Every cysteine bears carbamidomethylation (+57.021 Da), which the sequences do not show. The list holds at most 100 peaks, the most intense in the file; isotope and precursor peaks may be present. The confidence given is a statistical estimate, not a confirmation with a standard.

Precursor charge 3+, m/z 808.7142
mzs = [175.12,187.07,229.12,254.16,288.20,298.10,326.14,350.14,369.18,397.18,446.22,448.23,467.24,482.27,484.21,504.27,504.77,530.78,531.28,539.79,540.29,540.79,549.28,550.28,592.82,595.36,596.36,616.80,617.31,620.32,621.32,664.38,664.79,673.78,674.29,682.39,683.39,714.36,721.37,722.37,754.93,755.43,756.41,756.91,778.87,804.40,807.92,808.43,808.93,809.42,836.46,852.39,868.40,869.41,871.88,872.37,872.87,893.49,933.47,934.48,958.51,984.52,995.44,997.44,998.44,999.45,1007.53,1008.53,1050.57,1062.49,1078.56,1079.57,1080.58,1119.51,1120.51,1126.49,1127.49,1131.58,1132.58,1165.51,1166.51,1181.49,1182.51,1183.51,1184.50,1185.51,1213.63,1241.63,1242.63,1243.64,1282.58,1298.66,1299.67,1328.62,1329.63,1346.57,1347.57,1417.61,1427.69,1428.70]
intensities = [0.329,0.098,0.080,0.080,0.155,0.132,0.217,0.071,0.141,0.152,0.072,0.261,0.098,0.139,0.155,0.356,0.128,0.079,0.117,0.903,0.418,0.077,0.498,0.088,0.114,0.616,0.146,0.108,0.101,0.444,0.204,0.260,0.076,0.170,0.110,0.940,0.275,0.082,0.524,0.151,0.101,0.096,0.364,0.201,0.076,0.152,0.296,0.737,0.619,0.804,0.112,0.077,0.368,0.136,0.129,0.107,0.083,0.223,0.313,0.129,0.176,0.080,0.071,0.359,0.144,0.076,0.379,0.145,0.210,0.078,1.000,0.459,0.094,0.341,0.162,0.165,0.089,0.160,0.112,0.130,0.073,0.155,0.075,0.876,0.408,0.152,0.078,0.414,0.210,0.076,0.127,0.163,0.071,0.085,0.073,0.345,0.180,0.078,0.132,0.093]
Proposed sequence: unassigned
Observed mass: 2423.121 Da

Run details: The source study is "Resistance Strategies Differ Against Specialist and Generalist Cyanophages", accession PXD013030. Sample details: organism: Synechococcus; treatment: cyanophage infection. Protein digestion was performed with trypsin. Recorded with HCD fragmentation (instrument: Q Exactive).